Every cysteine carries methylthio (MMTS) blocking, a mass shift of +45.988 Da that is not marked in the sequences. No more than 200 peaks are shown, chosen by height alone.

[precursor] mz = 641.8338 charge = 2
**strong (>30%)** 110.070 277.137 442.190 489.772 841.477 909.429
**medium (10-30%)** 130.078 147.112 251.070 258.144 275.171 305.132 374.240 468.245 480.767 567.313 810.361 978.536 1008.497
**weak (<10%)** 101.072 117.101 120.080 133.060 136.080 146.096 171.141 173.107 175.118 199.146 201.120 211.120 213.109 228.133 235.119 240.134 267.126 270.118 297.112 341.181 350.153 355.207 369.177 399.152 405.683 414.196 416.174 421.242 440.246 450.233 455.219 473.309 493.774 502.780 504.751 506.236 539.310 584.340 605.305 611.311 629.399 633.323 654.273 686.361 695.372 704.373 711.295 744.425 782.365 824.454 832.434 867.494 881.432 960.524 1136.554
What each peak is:
147.112 y1
275.171 y2
374.240 y3
473.309 y4
629.399 y6
744.425 y7
841.477 y8
421.242 y8(2+)
978.536 y9
489.772 y9(2+)
305.132 b2
442.190 b3
654.273 b5
711.295 b6
810.361 b7
405.683 b7(2+)
909.429 b8
455.219 b8(2+)
1008.497 b9
504.751 b9(2+)
1136.554 b10
258.144 y2-NH3
824.454 y8-NH3
960.524 y9-H2O
480.767 y9-H2O(2+)
146.096 a1
277.137 a2
414.196 a3
782.365 a7
881.432 a8
633.323 precursor-NH3(2+)
228.133 int VQ
235.119 int HP
369.177 int PDGV
468.245 int PDGVV
567.313 int PDGVVV
101.072 immonium Q
110.070 immonium H
120.080 immonium F
Match: (+26)-FMHPDGVVVQK
How sure: 75%

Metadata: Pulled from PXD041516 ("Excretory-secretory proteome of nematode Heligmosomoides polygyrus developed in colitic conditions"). This one is from Heligmosomoides polygyrus bakeri. Digestion protease: trypsin. The spectra were recorded on LTQ Orbitrap Elite.